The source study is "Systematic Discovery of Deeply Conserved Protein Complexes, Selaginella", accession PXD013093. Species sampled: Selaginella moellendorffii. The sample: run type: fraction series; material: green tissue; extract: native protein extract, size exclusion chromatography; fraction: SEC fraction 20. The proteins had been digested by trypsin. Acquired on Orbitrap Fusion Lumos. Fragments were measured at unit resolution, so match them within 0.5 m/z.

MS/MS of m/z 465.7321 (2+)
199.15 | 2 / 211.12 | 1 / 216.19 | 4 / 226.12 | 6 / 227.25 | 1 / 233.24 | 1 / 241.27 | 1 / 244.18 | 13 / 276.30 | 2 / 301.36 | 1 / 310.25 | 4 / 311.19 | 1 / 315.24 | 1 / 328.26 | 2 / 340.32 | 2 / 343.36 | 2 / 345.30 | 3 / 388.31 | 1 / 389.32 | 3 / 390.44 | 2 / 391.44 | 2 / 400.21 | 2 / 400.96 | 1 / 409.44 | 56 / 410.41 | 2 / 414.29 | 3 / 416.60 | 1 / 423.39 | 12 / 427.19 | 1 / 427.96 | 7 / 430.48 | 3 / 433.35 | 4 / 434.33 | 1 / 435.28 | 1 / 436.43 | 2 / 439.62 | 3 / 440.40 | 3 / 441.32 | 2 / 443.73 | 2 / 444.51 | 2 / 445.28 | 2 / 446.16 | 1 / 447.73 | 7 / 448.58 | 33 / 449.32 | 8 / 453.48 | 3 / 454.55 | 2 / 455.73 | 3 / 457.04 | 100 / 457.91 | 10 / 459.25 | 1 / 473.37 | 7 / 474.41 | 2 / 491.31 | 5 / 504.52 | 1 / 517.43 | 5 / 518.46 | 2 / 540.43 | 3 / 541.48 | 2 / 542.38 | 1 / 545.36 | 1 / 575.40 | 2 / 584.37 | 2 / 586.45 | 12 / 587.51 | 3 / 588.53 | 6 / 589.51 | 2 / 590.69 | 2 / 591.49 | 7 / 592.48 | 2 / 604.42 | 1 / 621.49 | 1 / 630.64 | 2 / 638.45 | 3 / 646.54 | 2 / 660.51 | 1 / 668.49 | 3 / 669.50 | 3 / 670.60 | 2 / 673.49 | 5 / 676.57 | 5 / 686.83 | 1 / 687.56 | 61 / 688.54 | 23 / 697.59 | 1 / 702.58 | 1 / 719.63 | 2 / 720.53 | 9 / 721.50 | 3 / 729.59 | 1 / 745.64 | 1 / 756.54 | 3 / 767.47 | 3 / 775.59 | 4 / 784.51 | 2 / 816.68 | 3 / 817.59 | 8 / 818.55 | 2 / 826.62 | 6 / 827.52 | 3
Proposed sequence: NETLYYK - 0.99
Mods: none
Calculated monoisotopic mass: 929.4494 Da
Explained intensity: 43%
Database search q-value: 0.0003
Precursor neutral mass: 929.450 Da
Assigned peaks: 310.25 (y2 +YK); 473.37 (y3 +Y); 586.45 (y4 +L); 687.56 (y5 +T); 244.18 (b2 +NE); 345.30 (b3 +T); 669.50 (y5-H2O); 226.12 (b2-H2O); 328.26 (b3-NH3); 440.40 (b4-H2O); 767.47 (b6-NH3); 216.19 (a2); 457.04 (precursor-H2O^2); 474.41 (y3 iso1); 587.51 (y4 iso1); 688.54 (y5 iso1)